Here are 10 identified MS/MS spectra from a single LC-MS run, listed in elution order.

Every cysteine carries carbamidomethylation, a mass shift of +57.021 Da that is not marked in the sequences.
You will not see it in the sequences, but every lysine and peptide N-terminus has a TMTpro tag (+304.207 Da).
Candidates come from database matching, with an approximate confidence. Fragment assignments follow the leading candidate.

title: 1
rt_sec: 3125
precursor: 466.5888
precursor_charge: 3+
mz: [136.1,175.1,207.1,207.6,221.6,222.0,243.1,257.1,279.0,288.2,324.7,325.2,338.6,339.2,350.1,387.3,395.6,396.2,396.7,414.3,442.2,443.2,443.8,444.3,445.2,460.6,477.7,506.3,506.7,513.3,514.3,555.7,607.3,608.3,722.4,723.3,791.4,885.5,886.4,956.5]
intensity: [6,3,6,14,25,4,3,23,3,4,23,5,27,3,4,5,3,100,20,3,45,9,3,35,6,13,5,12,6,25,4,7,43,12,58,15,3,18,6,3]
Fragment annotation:
396.2: b4²⁺
722.4: y6
442.2: b1
607.3: y5
444.3: y4
338.6: b3²⁺
513.3: b2
221.6: b1²⁺
257.1: b2²⁺
885.5: y7
723.3: y6 13C
460.6: prec-H2O³⁺
608.3: y5 13C
506.3: b6²⁺
555.7: b7²⁺
886.4: y7 13C
136.1: imm Y
445.2: y4 13C
477.7: b5²⁺
387.3: y3
514.3: b2 13C
288.2: y2
791.4: b4
956.5: y8
175.1: y1
414.3: a1
Candidate sequences: {"HAYDYGVIR": 0.99}
Precursor neutral mass: 1396.745 Da

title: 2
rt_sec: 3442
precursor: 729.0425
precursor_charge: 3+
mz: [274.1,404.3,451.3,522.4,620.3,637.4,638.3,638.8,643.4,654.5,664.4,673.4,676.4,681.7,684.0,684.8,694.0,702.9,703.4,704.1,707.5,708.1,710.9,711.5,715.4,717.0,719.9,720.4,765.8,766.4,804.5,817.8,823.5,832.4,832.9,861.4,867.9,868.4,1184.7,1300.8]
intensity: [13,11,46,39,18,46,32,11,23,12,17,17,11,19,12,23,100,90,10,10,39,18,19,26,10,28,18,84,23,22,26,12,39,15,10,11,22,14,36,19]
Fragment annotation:
451.3: y1
637.4: y3
522.4: y2
823.5: y4
804.5: b7
765.8: b15-H2O²⁺
867.9: b17²⁺
681.7: b14²⁺
620.3: y3-NH3
638.8: b13²⁺
861.4: b8
404.3: b1
676.4: b5
715.4: b6-H2O
Candidate sequences: {"VTGGGGAGGGDQGSWDAK": 0.90}
Precursor neutral mass: 2184.106 Da

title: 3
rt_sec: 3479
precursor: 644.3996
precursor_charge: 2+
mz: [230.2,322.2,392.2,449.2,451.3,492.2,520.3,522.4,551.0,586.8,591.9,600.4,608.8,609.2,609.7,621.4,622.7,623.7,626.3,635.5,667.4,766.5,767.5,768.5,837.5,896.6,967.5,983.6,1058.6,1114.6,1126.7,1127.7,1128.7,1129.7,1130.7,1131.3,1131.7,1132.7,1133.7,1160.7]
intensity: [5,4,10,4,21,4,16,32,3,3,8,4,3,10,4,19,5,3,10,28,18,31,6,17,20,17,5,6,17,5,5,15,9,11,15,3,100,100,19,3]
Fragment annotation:
522.4: y2
766.5: b5
635.5: prec-H2O²⁺
451.3: y1
837.5: b6
621.4: y3
667.4: b4
896.6: y6
768.5: y4
520.3: b3
392.2: b1
767.5: b5 13C
449.2: b2
492.2: a3
Candidate sequences: {"SGAFVAK": 0.99}
Precursor neutral mass: 1286.785 Da

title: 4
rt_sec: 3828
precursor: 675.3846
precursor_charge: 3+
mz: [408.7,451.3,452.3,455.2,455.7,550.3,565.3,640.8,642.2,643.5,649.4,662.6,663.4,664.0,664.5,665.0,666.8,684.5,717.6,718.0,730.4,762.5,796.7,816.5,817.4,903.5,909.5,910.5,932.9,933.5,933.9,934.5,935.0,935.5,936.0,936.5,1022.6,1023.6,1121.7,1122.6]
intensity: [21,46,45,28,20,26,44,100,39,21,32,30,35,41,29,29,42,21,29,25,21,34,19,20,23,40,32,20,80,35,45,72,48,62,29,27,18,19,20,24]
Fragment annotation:
451.3: y1
565.3: y2
903.5: y5
663.4: b4
762.5: b5
909.5: b6
455.2: b6²⁺
408.7: y4²⁺
730.4: b11²⁺
910.5: b6 13C
1121.7: b8
816.5: y4
1022.6: b7
Candidate sequences: {"EAGTVFLVSHNNK": 0.99}
Precursor neutral mass: 2023.132 Da

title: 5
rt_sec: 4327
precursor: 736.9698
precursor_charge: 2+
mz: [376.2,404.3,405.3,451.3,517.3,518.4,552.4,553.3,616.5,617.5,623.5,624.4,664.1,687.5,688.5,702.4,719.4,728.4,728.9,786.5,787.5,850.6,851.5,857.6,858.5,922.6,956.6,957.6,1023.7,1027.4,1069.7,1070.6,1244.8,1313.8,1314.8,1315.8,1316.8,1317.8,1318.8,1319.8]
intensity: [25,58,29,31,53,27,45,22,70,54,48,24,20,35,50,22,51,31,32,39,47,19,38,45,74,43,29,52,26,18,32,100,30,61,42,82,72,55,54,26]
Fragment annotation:
616.5: b3
404.3: b1
517.3: b2
623.5: y3
552.4: y2
857.6: y5
786.5: y4
687.5: b4
1069.7: y7
451.3: y1
728.4: prec-H2O²⁺
956.6: y6
376.2: a1
624.4: y3 13C
553.3: y2 13C
850.6: b5
Candidate sequences: {"VLVAYATK": 0.99}
Precursor neutral mass: 1471.925 Da

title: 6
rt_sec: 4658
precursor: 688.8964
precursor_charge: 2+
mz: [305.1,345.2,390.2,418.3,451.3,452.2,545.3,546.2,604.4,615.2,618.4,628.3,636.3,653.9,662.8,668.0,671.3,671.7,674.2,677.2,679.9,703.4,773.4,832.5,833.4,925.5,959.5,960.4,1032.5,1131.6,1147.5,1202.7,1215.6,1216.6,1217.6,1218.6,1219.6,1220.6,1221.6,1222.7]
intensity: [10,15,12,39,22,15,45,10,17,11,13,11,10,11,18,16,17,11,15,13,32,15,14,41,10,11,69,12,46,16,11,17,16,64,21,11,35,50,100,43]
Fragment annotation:
959.5: y8
1032.5: b6
545.3: y5
832.5: b4
418.3: b1
679.9: prec-H2O²⁺
604.4: b2
1202.7: b8
1131.6: b7
703.4: b3
345.2: y3
674.2: y6
773.4: y7
390.2: a1
960.4: y8 13C
546.2: y5 13C
833.4: b4 13C
Candidate sequences: {"LWVEAEVAR": 0.99}
Precursor neutral mass: 1375.778 Da

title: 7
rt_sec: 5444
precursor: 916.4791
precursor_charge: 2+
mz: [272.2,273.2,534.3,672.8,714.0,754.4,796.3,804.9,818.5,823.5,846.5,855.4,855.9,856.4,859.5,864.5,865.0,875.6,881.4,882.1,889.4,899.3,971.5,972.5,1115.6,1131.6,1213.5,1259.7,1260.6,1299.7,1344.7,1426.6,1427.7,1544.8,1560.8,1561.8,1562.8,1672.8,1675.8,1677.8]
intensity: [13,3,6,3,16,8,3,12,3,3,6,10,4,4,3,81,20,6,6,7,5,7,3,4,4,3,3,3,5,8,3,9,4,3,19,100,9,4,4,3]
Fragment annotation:
1560.8: b11
272.2: y2
534.3: b2
1259.7: b9
Candidate sequences: {"NDLGLLAEEWDPR": 0.90}
Precursor neutral mass: 1830.944 Da

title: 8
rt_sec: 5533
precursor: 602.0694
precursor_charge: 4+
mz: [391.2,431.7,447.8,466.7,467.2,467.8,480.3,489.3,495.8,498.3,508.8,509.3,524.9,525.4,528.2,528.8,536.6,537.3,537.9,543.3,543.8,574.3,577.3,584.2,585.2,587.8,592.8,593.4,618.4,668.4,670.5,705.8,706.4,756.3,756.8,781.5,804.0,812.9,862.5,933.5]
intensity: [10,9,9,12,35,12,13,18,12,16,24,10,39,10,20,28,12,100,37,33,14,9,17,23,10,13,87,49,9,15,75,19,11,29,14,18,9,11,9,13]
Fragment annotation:
670.5: y10²⁺
756.3: y12²⁺
705.8: y11²⁺
781.5: b4
577.3: y9²⁺
668.4: b3
812.9: y13²⁺ or b11²⁺
Candidate sequences: {"LSYLLTAWTNRPEDEHR": 0.90}
Precursor neutral mass: 2404.248 Da

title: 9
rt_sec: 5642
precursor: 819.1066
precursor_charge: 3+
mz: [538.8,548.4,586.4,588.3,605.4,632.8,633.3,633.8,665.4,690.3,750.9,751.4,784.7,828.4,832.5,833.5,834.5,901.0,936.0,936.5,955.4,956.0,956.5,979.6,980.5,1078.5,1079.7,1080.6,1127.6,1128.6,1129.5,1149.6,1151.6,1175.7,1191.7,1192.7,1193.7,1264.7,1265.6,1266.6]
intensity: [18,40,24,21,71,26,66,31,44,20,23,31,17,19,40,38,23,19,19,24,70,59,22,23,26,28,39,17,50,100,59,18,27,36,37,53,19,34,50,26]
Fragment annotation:
955.4: y9 or y18²⁺
1127.6: y11
832.5: b5
1191.7: b8
1264.7: y12
1078.5: b7
632.8: y12²⁺
586.4: y5
750.9: b11²⁺
979.6: b6
936.0: b15²⁺
Candidate sequences: {"ELAVDFVIHGDQGLAGPWAR": 0.90}
Precursor neutral mass: 2454.298 Da

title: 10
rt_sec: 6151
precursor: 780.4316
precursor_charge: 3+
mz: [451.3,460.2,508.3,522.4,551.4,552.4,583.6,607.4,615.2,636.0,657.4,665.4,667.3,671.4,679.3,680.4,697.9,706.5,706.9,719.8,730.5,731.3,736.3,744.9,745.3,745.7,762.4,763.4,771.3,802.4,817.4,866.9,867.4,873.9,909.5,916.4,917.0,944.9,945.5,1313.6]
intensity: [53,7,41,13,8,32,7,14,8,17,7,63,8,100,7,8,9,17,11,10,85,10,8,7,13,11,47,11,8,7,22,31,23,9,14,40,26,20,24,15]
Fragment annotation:
671.4: y9-H2O²⁺
451.3: y1
508.3: y2
916.4: b14²⁺
866.9: b13²⁺
945.5: b15²⁺
817.4: b12²⁺
706.5: y4
607.4: y3
680.4: y9²⁺
744.9: y10-H2O²⁺
679.3: b10²⁺
Candidate sequences: {"ITAGEGFDYVFEVVGK": 0.90}
Precursor neutral mass: 2338.273 Da

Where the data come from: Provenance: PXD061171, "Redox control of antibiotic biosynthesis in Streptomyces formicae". Organism: Streptomyces formicae. Recorded for this sample: material: whole-cell biomass; medium: SFM agar; time: 5 days growth. Proteolysis: trypsin. Instrument: Orbitrap Eclipse, CID. Low-resolution MS/MS; allow 0.5 m/z on fragment masses.